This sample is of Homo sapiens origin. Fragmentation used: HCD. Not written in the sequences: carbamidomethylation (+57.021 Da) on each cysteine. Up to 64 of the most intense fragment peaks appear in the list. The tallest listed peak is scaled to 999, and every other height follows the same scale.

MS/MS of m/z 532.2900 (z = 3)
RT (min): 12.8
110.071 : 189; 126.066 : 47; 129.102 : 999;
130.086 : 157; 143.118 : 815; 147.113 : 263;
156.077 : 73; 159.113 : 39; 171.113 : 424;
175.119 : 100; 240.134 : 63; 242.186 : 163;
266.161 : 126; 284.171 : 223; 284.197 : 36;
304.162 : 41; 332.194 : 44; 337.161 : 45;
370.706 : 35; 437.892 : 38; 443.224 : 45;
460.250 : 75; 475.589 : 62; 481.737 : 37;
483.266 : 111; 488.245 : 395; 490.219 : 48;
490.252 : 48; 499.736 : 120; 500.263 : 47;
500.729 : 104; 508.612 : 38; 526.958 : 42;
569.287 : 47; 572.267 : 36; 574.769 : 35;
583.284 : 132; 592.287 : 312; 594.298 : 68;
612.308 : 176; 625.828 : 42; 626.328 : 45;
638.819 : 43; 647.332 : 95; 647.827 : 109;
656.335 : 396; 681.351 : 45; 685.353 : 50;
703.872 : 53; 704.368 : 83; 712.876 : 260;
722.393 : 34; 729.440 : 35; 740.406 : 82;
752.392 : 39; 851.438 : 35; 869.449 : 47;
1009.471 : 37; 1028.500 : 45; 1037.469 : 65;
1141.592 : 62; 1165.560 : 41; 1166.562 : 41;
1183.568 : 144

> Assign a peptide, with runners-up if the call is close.
1. AVLKGEQEKEAQHK, probability 99%

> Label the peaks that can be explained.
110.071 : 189 imm H; 126.066 : 47 ?; 129.102 : 999 y1-H2O;
130.086 : 157 y1-NH3; 143.118 : 815 a2; 147.113 : 263 y1;
156.077 : 73 ?; 159.113 : 39 ?; 171.113 : 424 b2;
175.119 : 100 ?; 240.134 : 63 ?; 242.186 : 163 LK internal;
266.161 : 126 y2-H2O; 284.171 : 223 y2; 284.197 : 36 b3;
304.162 : 41 ?; 332.194 : 44 ?; 337.161 : 45 AQH internal;
370.706 : 35 y6^2; 437.892 : 38 y11^3; 443.224 : 45 KGEQ internal;
460.250 : 75 ?; 475.589 : 62 y12^3; 481.737 : 37 ?;
483.266 : 111 y4; 488.245 : 395 ?; 490.219 : 48 ?;
490.252 : 48 y8-H2O^2; 499.736 : 120 ?; 500.263 : 47 ?;
500.729 : 104 ?; 508.612 : 38 y13^3; 526.958 : 42 ?;
569.287 : 47 ?; 572.267 : 36 ?; 574.769 : 35 ?;
583.284 : 132 y10-H2O^2; 592.287 : 312 y10^2; 594.298 : 68 y5-H2O;
612.308 : 176 y5; 625.828 : 42 ?; 626.328 : 45 ?;
638.819 : 43 ?; 647.332 : 95 ?; 647.827 : 109 ?;
656.335 : 396 y11^2; 681.351 : 45 ?; 685.353 : 50 ?;
703.872 : 53 y12-H2O^2; 704.368 : 83 y12-NH3^2; 712.876 : 260 y12^2;
722.393 : 34 y6-H2O; 729.440 : 35 ?; 740.406 : 82 y6;
752.392 : 39 ?; 851.438 : 35 y7-H2O; 869.449 : 47 y7;
1009.471 : 37 ?; 1028.500 : 45 ?; 1037.469 : 65 ?;
1141.592 : 62 ?; 1165.560 : 41 y10-H2O; 1166.562 : 41 y10-H2O iso1;
1183.568 : 144 y10